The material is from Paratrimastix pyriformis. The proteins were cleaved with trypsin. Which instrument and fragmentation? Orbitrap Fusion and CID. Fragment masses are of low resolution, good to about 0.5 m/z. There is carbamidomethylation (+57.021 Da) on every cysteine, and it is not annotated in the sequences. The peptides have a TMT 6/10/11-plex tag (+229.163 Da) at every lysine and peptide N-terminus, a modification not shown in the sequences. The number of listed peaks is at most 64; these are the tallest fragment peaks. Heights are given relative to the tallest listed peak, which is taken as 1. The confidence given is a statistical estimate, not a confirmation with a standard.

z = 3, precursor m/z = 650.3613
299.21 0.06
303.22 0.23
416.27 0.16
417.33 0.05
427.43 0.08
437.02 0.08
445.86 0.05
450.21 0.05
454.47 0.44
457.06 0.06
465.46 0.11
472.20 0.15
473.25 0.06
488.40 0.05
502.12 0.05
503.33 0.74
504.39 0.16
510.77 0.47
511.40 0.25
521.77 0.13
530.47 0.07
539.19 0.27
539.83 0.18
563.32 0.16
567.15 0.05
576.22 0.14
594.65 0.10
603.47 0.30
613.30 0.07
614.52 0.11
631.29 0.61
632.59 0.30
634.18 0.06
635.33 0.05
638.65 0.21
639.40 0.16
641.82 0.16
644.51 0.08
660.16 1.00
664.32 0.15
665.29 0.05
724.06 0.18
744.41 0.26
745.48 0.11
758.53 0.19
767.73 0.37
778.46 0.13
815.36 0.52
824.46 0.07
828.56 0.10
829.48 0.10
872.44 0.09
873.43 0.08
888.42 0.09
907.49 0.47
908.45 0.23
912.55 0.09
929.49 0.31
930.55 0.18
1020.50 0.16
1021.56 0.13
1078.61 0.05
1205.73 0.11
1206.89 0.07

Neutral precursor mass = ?
Neutral mass = 3 × (m/z − 1.00728) = 1948.062 Da.

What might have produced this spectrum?
GYLTNELGQLQSLQR
Confidence in the match: almost certain, 99%
Could also be: none close

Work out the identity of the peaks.
303.22 y2, 416.27 y3, 417.33 y3 13C, 437.02 y7²⁺, 450.21 b2, 454.47 b6²⁺, 465.46 y8²⁺, 503.33 y4, 504.39 y4 13C, 510.77 b7²⁺, 521.77 y9²⁺, 530.47 b8-H2O²⁺, 539.19 b8²⁺, 563.32 b3, 603.47 b9²⁺, 613.30 y5-H2O, 631.29 y5, 644.51 precursor-H2O³⁺, 660.16 b10²⁺, 664.32 b4, 665.29 b4 13C, 724.06 b11²⁺, 744.41 y6, 745.48 y6 13C, 758.53 b12-H2O²⁺, 767.73 b12²⁺, 778.46 b5, 872.44 y7, 888.42 b14²⁺, 907.49 b6, 908.45 b6 13C, 929.49 y8, 930.55 y8 13C, 1020.50 b7, 1021.56 b7 13C, 1205.73 b9, 1206.89 b9 13C

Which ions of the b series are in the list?
b2, b3, b4, b5, b6, b7, b8, b9, b10, b11, b12 and b14.

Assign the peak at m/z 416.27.
m/z 416.27: y3, the last 3 residues (LQR), charge 1+.